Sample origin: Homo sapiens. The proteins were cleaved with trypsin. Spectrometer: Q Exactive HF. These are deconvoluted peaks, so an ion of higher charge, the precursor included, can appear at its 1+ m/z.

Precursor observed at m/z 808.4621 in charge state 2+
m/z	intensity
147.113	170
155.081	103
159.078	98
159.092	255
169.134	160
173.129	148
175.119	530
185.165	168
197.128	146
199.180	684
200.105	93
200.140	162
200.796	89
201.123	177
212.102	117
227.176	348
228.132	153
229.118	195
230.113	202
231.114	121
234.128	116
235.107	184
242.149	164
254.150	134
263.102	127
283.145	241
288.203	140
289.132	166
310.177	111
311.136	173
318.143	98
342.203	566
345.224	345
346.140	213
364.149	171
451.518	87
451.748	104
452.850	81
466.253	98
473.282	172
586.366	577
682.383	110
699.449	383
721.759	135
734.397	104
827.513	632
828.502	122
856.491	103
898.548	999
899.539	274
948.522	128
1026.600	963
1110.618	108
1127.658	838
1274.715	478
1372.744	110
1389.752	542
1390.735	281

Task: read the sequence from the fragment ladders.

The precursor ion at m/z 808.4621 carries charge 2+, so its neutral mass is 1614.910 Da.

y fragments, read from the C-terminus, starting with one water and one proton (19.018):
y1 175.119: +156.101 = R
y2 288.203: +113.084 = L/I
y3 345.224: +57.021 = G
y4 473.282: +128.058 = Q
y5 586.366: +113.084 = L/I
y6 699.449: +113.083 = L/I
y7 827.513: +128.064 = Q
y8 898.548: +71.035 = A
y9 1026.600: +128.052 = Q
y10 1127.658: +101.058 = T
y11 1274.715: +147.057 = F
y12 1389.752: +115.037 = D
From the final y ion to the whole peptide (MH+): 226.16 = maybe L/I + L/I

In the b series, reading runs from the N-terminus and begins at a proton (1.007):
b2 227.176: +226.169 = maybe L/I + L/I
b3 342.203: +115.027 = D

These singly charged ions give only part of the sequence: <226.169>DFTQAQLLQGLR. L stands for leucine or isoleucine, which have the same mass.

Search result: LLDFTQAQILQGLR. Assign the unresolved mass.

226.169 Da is LL, whose residues add up to 226.168.
The peptide's calculated mass is 1614.909 Da.

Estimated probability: 99%
Fragment assignments: 175.119 = y1, 288.203 = y2, 345.224 = y3, 473.282 = y4, 586.366 = y5, 699.449 = y6, 827.513 = y7, 898.548 = y8, 1026.600 = y9, 1127.658 = y10, 1274.715 = y11, 1389.752 = y12, 227.176 = b2, 342.203 = b3, 1110.618 = y10-NH3, 199.180 = a2, 200.105 = internal QA, 201.123 = internal LD-CO, 212.102 = internal TQ-H2O, 229.118 = internal LD, 230.113 = internal TQ, 235.107 = internal DF-CO, 242.149 = internal QI, 263.102 = internal DF, 346.140 = internal DFT-H2O, 364.149 = internal DFT